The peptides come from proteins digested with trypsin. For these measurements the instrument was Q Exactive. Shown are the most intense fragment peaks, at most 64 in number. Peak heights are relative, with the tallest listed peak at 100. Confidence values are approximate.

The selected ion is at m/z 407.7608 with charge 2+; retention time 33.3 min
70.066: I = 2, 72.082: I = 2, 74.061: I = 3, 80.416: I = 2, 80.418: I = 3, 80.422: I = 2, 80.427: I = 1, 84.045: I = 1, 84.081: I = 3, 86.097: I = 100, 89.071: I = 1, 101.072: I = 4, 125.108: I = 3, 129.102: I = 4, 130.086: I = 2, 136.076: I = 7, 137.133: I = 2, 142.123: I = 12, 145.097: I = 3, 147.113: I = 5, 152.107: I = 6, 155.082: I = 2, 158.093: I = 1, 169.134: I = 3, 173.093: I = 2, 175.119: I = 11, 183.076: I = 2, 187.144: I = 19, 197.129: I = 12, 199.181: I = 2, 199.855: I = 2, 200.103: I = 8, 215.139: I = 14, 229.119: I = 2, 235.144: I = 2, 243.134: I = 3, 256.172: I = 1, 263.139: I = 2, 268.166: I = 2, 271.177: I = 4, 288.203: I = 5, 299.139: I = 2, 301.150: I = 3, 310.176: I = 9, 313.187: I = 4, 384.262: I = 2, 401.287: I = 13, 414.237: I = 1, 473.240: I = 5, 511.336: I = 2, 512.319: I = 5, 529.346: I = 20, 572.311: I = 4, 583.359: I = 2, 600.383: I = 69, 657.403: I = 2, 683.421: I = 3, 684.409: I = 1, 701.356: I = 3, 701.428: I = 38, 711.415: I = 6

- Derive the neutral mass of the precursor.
  813.507 Da, the result of (m/z minus 1.00728) times 2.

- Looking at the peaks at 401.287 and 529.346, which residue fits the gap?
  The separation is 128.059, consistent with glutamine (Q) at residue mass 128.059.

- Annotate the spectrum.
  - 175.119: y1 +R
- 288.203: y2 +I
- 401.287: y3 +I
- 529.346: y4 +Q
- 600.383: y5 +A
- 701.428: y6 +T
- 215.139: b2 +LT
- 414.237: b4 +AQ
- 158.093: y1-NH3
- 271.177: y2-NH3
- 384.262: y3-NH3
- 511.336: y4-H2O
- 512.319: y4-NH3
- 583.359: y5-NH3
- 683.421: y6-H2O
- 684.409: y6-NH3
- 197.129: b2-H2O
- 268.166: b3-H2O
- 187.144: a2
- 145.097: int(TA-CO)
- 155.082: int(TA-H2O)
- 173.093: int(TA)
- 200.103: int(AQ)
- 301.150: int(TAQ)
- 313.187: int(AQI)
- 74.061: imm(T)
- 84.045: imm(Q-NH3)
- 86.097: imm(L/I)
- 101.072: imm(Q)

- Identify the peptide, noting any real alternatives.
    LTAQIIR	99%

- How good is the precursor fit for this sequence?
  From the calculated m/z, 407.7609, an error of -0.2 ppm follows.

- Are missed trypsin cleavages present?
  No missed cleavages.